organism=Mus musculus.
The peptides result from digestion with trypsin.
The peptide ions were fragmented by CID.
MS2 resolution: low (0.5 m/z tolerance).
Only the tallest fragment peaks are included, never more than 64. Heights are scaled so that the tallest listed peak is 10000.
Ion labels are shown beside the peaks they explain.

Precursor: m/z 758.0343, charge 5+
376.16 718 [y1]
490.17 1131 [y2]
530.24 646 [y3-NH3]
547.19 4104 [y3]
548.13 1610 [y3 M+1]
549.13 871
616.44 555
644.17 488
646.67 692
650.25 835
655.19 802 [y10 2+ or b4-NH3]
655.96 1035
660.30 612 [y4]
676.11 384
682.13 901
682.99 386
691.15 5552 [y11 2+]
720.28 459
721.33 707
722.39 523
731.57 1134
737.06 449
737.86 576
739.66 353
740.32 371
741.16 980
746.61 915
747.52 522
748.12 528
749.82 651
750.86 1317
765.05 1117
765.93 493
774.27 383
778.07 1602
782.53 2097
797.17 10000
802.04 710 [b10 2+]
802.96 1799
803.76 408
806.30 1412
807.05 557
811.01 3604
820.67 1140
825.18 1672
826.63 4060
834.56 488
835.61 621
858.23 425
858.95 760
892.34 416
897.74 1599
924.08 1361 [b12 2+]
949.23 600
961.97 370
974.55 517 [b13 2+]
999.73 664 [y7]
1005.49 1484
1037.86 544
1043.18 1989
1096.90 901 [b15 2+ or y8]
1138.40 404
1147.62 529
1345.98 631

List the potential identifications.
* [TMT6plex]-LLESK[TMT6plex]EELDSLMTDETIANVPILILGNK[TMT6plex] (almost certain, 99%)